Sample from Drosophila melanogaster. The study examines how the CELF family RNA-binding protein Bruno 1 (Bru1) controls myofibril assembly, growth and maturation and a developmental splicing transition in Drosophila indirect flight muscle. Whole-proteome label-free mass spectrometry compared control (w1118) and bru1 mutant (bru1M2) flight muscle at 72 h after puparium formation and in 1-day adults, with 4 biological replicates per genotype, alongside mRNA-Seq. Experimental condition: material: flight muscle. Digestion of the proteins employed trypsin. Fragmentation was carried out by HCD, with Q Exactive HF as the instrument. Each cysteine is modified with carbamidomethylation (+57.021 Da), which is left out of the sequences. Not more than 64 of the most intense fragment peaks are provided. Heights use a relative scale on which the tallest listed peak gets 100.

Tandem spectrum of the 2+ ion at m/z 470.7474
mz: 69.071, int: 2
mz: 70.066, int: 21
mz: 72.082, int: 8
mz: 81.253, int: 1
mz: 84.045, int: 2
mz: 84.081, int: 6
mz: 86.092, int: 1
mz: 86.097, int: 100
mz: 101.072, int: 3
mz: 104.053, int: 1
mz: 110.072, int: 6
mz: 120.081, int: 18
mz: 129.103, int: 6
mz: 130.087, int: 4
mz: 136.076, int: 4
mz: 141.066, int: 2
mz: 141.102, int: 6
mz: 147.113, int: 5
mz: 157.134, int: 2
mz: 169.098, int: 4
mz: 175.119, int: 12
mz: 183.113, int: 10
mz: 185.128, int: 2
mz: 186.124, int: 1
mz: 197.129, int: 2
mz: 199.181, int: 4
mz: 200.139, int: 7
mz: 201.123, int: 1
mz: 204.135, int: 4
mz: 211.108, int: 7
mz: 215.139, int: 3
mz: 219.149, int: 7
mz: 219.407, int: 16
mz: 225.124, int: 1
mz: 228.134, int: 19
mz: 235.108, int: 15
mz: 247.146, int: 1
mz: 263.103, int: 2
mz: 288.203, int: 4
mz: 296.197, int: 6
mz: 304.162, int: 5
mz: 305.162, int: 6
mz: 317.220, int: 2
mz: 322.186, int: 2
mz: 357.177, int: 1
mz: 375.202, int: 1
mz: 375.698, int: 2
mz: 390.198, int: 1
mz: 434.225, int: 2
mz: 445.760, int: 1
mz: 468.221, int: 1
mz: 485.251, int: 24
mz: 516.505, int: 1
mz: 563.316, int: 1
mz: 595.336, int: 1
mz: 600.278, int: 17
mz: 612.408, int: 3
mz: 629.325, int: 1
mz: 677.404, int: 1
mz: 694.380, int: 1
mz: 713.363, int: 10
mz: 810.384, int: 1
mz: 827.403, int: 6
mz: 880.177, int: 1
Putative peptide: LNIDYFR
Certainty: 0.99
Modified residues: none
Elemental formula: C44H65N11O12
Precursor mass error: -1.2 ppm
Cleavages seen: 6 of 6
Neutral mass: 939.480 Da
Residues whose order the peaks leave open: none
Fragment matches: 86.097 (imm(L/I)) | 120.081 (imm(F)) | 136.076 (imm(Y)) | 175.119 (y1+) | 200.139 (a2+) | 211.108 (b2-NH3+) | 228.134 (b2+) | 305.162 (y2-NH3+) | 322.186 (y2+) | 468.221 (y3-NH3+) | 485.251 (y3+) | 600.278 (y4+) | 713.363 (y5+) | 810.384 (y6-NH3+) | 827.403 (y6+)